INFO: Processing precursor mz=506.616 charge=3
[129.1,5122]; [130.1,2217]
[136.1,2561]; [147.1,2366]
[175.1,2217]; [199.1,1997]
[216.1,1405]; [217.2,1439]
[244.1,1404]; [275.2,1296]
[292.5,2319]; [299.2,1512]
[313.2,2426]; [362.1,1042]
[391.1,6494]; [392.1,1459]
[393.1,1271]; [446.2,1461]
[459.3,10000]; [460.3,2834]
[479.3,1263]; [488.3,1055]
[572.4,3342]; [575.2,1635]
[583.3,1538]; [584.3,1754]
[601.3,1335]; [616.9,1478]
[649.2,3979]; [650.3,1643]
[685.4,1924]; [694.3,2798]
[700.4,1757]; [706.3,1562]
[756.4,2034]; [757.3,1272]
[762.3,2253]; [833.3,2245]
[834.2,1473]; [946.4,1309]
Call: RVC[Dioxidation]EEIAIIPSKK, probability 0.40
Measured neutral mass: 1516.826 Da
Ion assignments:
- 129.1: a1 or y1-18
- 147.1: y1
- 275.2: y2
- 362.1: y3
- 391.1: b3
- 392.1: b3 isotope
- 459.3: y4
- 460.3: y4 isotope
- 572.4: y5
- 649.2: b5
- 650.3: b5 isotope
- 685.4: y6
- 756.4: y7
- 757.3: y7 isotope
- 762.3: b6
- 833.3: b7
- 834.2: b7 isotope
- 946.4: b8

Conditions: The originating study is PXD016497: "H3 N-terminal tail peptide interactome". The sample originates from Xenopus laevis. Experimental condition: material: egg extract; extract: biotinylated H3.3 N-terminal tail peptide pull-down, streptavidin beads. For digestion, trypsin was used. Setup: Orbitrap Fusion, HCD. Fragment m/z values are accurate only to about 0.5.